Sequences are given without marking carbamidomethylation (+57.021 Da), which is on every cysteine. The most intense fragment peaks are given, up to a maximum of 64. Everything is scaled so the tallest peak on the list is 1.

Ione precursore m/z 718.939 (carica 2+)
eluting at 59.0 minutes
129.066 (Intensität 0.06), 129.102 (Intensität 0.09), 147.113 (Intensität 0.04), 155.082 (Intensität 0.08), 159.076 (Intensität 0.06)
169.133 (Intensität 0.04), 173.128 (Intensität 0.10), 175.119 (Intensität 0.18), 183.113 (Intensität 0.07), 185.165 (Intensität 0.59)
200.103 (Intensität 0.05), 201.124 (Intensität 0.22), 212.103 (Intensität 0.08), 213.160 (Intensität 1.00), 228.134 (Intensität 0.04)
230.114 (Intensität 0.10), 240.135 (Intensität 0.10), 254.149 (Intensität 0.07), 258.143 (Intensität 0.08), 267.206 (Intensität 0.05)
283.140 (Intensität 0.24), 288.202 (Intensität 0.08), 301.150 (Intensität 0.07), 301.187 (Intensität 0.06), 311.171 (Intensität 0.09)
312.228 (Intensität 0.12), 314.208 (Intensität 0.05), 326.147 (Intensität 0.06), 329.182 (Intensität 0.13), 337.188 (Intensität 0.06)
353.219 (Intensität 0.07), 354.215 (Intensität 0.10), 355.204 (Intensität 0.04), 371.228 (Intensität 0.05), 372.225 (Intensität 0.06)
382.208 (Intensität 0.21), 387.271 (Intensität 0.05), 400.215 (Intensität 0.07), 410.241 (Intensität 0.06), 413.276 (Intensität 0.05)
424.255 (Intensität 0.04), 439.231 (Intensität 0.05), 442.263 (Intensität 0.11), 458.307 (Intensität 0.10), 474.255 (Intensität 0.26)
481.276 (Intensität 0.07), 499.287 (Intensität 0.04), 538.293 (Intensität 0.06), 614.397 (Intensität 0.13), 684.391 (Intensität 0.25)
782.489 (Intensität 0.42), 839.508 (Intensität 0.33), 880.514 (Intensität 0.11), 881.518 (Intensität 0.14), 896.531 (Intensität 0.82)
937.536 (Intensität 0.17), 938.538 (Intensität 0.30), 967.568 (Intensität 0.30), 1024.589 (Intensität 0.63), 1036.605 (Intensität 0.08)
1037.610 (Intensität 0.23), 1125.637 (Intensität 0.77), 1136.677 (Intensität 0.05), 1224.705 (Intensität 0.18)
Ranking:
1) VLVTGAGGPAGVAVIR (90%)
Modifications: none; Calculated mass: 1435.8511 Da; Share of listed intensity explained: 69%; Backbone bonds with an ion: 12 of 15; Precursor neutral mass: 1435.863 Da
What each peak is: 129.066 = GA internal | 155.082 = GP internal | 159.076 = TG internal | 173.128 = VT-CO internal | 175.119 = y1 | 183.113 = VT-H2O internal | 185.165 = a2 | 201.124 = VT internal | 212.103 = GGP internal | 213.160 = b2 | 228.134 = AGV internal | 230.114 = TGA internal | 240.135 = VTG-H2O internal | 258.143 = VTG internal | 283.140 = AGGP internal | 288.202 = y2 | 312.228 = b3 | 314.208 = LVT internal | 329.182 = VTGA internal | 371.228 = LVTG internal | 387.271 = y3 | 413.276 = b4 | 458.307 = y4 | 614.397 = y6 | 782.489 = y8 | 839.508 = y9 | 896.531 = y10 | 967.568 = y11 | 1024.589 = y12 | 1125.637 = y13 | 1224.705 = y14

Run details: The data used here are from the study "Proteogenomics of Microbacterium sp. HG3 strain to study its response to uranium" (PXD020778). Sample from Microbacterium sp. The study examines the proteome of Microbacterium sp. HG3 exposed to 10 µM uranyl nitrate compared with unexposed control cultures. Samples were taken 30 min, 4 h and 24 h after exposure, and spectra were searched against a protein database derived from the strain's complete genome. Recorded for this sample: strain: HG3. Proteins were subjected to digestion with trypsin. Note that the instrument was Q Exactive HF.